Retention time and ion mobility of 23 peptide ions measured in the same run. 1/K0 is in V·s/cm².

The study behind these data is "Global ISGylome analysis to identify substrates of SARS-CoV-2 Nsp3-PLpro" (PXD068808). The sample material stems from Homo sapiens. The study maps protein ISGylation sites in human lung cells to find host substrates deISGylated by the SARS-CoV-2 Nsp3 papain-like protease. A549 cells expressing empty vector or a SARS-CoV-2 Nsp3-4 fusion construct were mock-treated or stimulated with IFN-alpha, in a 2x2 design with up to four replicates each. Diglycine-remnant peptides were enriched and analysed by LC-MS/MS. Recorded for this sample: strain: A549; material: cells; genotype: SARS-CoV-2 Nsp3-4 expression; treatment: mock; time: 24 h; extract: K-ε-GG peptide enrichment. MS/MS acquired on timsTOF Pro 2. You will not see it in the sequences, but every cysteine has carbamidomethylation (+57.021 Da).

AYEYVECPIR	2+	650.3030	30.5	0.884
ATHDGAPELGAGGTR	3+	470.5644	20.0	0.716
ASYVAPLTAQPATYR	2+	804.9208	32.8	0.996
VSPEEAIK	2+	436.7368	22.9	0.756
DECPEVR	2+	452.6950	17.8	0.749
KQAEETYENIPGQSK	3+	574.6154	22.6	0.748
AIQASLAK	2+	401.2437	22.5	0.718
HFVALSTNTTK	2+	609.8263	23.7	0.872
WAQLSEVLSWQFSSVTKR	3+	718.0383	48.1	0.864
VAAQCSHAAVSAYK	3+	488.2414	19.4	0.784
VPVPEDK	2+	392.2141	19.4	0.707
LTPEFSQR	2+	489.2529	25.2	0.788
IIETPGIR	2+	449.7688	27.6	0.744
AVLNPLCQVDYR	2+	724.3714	37.5	0.938
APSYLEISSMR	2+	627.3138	35.4	0.859
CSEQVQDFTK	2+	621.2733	24.0	0.869
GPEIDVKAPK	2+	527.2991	26.2	0.820
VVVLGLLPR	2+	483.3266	42.3	0.810
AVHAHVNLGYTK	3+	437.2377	21.4	0.765
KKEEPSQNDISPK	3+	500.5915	15.7	0.737
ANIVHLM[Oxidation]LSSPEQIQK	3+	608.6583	33.6	0.799
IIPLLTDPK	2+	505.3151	38.2	0.827
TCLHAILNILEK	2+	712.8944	42.1	0.967